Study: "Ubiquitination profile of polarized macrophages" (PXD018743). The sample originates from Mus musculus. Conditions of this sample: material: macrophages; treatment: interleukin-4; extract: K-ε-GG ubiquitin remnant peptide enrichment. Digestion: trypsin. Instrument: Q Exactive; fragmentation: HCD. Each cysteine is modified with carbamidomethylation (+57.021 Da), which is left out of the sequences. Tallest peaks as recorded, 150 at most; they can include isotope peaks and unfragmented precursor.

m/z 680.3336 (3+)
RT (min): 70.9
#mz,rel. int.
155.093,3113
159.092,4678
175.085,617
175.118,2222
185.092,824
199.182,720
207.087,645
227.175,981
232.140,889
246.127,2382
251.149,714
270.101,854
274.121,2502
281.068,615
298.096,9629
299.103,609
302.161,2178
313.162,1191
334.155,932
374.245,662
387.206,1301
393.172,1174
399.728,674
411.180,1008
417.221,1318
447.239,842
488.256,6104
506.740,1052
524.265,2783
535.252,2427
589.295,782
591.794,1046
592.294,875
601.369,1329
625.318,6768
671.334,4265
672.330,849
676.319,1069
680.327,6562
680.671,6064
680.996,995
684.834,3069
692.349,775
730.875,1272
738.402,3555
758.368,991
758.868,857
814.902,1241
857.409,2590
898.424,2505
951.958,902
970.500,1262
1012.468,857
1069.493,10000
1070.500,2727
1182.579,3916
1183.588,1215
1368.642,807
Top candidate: HCILFWLGNCLHANAGR
Conf.: very high
Calculated monoisotopic mass: 2037.9778 Da
Precursor error: +0.6 ppm
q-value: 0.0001
From protein: Ubiquitin conjugation factor E4 A (Ube4a, E9Q735)
Position in protein: 397-413
Species: Mus musculus
Order taken from the database: H1-C2, N14-A15
Fragment ions: immonium W (159.092); y1 (175.118); internal IL-28 (199.182); internal IL (227.175); y2 (232.140); internal CI-28 (246.127); internal LH (251.149); a2 (270.101); internal CI (274.121); b2 (298.096); y6^2+ (313.162); internal FW (334.155); internal ILF (374.245); internal CIL (387.206); b3-18 (393.172); b3 (411.180); y4 (417.221); internal LFW (447.239); y5 (488.256); y9^2+ (506.740); b4 (524.265); y10^2+ (535.252); y11^2+ (591.794); y11^2+ 13C (592.294); y6 (625.318); b5 (671.334); y12-17^2+ (676.319); y12^2+ (684.834); y7 (738.402); y13^2+ (758.368); y13^2+ 13C (758.868); y14^2+ (814.902); b6 (857.409); y8 (898.424); b7 (970.500); y9 (1012.468); y10 (1069.493); y10 13C (1070.500); y11 (1182.579); y11 13C (1183.588); y12 (1368.642)